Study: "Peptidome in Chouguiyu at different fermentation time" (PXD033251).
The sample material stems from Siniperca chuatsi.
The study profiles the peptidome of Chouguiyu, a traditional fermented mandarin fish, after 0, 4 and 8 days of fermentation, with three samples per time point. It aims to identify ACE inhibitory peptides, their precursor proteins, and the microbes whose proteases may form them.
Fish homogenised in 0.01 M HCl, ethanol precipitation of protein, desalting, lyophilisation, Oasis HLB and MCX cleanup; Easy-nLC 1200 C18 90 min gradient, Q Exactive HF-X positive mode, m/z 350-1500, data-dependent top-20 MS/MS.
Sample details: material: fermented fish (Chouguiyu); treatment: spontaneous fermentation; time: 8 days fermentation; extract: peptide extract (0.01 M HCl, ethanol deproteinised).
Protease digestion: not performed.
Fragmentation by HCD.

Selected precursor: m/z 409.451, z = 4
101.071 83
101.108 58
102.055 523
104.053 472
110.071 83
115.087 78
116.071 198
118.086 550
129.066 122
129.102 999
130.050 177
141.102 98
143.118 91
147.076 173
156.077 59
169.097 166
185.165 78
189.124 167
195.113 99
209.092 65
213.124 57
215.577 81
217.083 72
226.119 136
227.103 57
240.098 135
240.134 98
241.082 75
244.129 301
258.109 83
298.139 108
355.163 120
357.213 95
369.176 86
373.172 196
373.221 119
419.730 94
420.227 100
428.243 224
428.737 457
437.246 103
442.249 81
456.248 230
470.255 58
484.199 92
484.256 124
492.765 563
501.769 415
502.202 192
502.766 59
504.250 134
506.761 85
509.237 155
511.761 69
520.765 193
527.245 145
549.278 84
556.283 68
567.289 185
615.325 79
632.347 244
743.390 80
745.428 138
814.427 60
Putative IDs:
1. KDEEMEQIKRNSQ 99%
Formula: C65H111N21O26S
Explained intensity: 51%
Bond coverage: 9 of 12
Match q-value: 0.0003
Neutral mass: 1633.775 Da
Order not shown by the fragments: K1-D2, R10-S12
Explained peaks:
101.071 83 Q immonium
101.108 58 a1+
102.055 523 E immonium
104.053 472 M immonium
110.071 83 ?
115.087 78 ?
116.071 198 ?
118.086 550 ?
129.066 122 y1-H2O+
129.102 999 ?
130.050 177 y1-NH3+
141.102 98 ?
143.118 91 ?
147.076 173 y1+
156.077 59 ?
169.097 166 ?
185.165 78 ?
189.124 167 ?
195.113 99 ?
209.092 65 ?
213.124 57 ?
215.577 81 ?
217.083 72 y2-NH3+
226.119 136 b2-H2O+
227.103 57 b2-NH3+
240.098 135 internal EQ-H2O
240.134 98 ?
241.082 75 ?
244.129 301 b2+
258.109 83 internal EQ
298.139 108 ?
355.163 120 b3-H2O+
357.213 95 ?
369.176 86 ?
373.172 196 b3+
373.221 119 y6++
419.730 94 ?
420.227 100 ?
428.243 224 y7-H2O++
428.737 457 y7-NH3++
437.246 103 y7++
442.249 81 ?
456.248 230 ?
470.255 58 ?
484.199 92 b4-H2O+
484.256 124 ?
492.765 563 y8-H2O++
501.769 415 y8++
502.202 192 ?
502.766 59 ?
504.250 134 y4+
506.761 85 ?
509.237 155 ?
511.761 69 ?
520.765 193 ?
527.245 145 ?
549.278 84 ?
556.283 68 ?
567.289 185 y9++
615.325 79 y5-NH3+
632.347 244 y5+
743.390 80 ?
745.428 138 y6+
814.427 60 ?